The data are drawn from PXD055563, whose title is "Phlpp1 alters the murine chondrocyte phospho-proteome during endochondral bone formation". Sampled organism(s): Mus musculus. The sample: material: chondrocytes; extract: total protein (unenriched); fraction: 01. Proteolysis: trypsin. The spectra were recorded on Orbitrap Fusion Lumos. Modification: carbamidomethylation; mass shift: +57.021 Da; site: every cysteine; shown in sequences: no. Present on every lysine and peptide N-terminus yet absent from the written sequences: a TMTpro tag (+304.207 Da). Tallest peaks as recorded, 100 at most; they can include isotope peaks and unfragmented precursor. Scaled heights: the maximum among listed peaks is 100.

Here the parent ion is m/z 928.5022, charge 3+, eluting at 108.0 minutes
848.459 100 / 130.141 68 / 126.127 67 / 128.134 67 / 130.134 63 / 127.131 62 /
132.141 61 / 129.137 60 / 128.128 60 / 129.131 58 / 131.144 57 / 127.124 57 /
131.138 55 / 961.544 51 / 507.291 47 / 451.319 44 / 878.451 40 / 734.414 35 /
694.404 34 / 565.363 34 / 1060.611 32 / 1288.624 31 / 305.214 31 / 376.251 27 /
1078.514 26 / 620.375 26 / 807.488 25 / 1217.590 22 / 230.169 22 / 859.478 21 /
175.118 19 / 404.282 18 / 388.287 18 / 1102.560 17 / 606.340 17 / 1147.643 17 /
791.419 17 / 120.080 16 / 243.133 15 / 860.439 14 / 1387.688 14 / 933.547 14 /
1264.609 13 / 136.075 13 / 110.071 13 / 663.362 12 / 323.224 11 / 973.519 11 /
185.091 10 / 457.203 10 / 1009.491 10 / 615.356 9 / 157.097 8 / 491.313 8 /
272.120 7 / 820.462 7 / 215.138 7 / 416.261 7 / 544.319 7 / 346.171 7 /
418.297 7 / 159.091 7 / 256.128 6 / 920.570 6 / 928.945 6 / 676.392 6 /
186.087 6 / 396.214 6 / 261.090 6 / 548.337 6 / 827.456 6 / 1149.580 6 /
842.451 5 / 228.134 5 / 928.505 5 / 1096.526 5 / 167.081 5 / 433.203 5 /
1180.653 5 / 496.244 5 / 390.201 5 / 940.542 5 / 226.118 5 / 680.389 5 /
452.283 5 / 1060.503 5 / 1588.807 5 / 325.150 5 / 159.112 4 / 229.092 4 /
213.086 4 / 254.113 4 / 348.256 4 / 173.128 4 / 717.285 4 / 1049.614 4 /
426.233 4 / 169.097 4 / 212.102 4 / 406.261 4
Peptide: AMLNNLVSPSSGQMELLENK [very high]
Modified residues: only the fixed ones | Chemical formula: C107[13C]14H205N27[15N]4O38S2 | Monoisotopic mass: 2782.4854 Da | Precursor mass error: -0.2 ppm | Intensity explained: 70% | Cleavages seen: 15 of 19 | Protein: Protein HTATIP2 (Htatip2, Q9Z2G9) | Taxon: Mus musculus | Precursor neutral mass: 2782.485 Da | Order not fixed by the main ion series: P9-Q13
Fragment assignments:
  126.127 reporter ion
  127.124 reporter ion
  127.131 reporter ion
  128.128 reporter ion
  128.134 reporter ion
  129.131 reporter ion
  129.137 reporter ion
  130.134 reporter ion
  130.141 reporter ion
  131.138 reporter ion
  131.144 reporter ion
  132.141 reporter ion
  157.097 internal SP-28
  167.081 internal SP-18
  185.091 internal SP
  186.087 internal GQ
  215.138 internal EL-28
  228.134 internal LN
  229.092 internal NN
  243.133 internal EL
  261.090 internal ME
  305.214 intact tag
  348.256 a1
  376.251 b1
  451.319 y1
  457.203 internal PSSGQ
  507.291 b2
  548.337 y2-17
  565.363 y2
  620.375 b3
  676.392 y3-18
  694.404 y3
  734.414 b4
  807.488 y4
  820.462 a5
  848.459 b5
  920.570 y5
  928.505 prec^3
  933.547 a6
  961.544 b6
  1049.614 y6
  1060.611 b7
  1147.643 b8
  1180.653 y7